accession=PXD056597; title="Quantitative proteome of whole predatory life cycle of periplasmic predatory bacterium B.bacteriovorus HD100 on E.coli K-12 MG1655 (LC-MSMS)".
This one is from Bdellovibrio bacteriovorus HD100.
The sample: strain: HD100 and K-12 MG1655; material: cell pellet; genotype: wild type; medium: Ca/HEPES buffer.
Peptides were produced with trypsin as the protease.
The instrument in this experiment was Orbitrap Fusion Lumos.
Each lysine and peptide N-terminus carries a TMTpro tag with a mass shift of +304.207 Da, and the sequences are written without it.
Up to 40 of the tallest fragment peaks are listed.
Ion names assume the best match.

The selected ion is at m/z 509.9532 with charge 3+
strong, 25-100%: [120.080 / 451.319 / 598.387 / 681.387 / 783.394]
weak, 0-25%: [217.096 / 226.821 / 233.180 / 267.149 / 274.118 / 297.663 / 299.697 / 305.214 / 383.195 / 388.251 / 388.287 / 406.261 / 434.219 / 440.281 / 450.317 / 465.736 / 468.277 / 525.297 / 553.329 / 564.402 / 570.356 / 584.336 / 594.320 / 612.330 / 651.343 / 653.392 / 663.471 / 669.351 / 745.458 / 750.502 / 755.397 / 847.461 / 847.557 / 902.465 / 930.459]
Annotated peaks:
451.319: y1
598.387: y2
299.697: y2 2+
745.458: y3
468.277: b1
525.297: b2
612.330: b3
669.351: b4
783.394: b5
930.459: b6
594.320: b3-H2O
651.343: b4-H2O
440.281: a1
584.336: a3
755.397: a5
902.465: a6
120.080: imm F
305.214: whole tag
Peptide: YGSGNFFK
Assignment confidence: very high
Mods: only the fixed ones
Cleavages seen: 7 of 7
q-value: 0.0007
Protein's organism: Bdellovibrio bacteriovorus
Observed mass: 1526.838 Da
Stretches of unproven order: none
Another precursor seems to contribute: TFQPSVLK, charge 3, m/z 509.98; its peaks: b2 553.329, y2 564.402, y3 663.471, b3 681.387, y4 750.502, y5 847.557